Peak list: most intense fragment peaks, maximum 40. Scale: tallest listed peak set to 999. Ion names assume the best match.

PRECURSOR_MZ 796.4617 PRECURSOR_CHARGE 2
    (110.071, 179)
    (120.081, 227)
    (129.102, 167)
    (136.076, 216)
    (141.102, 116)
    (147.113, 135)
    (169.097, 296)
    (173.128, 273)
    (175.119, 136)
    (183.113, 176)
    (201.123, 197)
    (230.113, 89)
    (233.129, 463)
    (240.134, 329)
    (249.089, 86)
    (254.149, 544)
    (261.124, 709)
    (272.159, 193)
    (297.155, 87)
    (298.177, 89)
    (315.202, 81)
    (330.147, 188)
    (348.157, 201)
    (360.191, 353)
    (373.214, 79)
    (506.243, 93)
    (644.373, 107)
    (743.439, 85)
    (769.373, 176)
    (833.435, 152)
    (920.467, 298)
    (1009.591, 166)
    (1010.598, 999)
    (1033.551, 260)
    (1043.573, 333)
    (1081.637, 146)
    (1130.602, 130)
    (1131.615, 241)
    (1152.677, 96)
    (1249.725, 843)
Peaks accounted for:
y1: 175.119
y3: 373.214
y6: 644.373
y7: 743.439
y10: 1010.598
y11: 1081.637
y12: 1152.677
y13: 1249.725
b2: 201.123
b3: 272.159
b2-H2O: 183.113
b3-H2O: 254.149
a2: 173.128
int. SAA: 230.113
int. AAP: 240.134
int. AAPG: 297.155
What it could be:
- LSAAPAAPGLVLSAPTR [99%]
Mods: none
Formula: C71H122N20O21
Bonds covered: 10 of 16
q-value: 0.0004
Neutral mass: 1590.909 Da
Residues the ladder does not order: L1-S2, P8-L10, L12-A14, P15-T16

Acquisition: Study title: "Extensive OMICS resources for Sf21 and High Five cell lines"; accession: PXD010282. The study covers Spodoptera frugiperda and Trichoplusia ni. Conditions of this sample: strain: Sf21; material: cells; extract: tryptic peptides, high pH reversed-phase prefractionated; method: MaxQuant Andromeda peak list, HCD FTMS. The digesting enzyme was trypsin. Charge deconvolution was applied to those fragments whose charge was readable.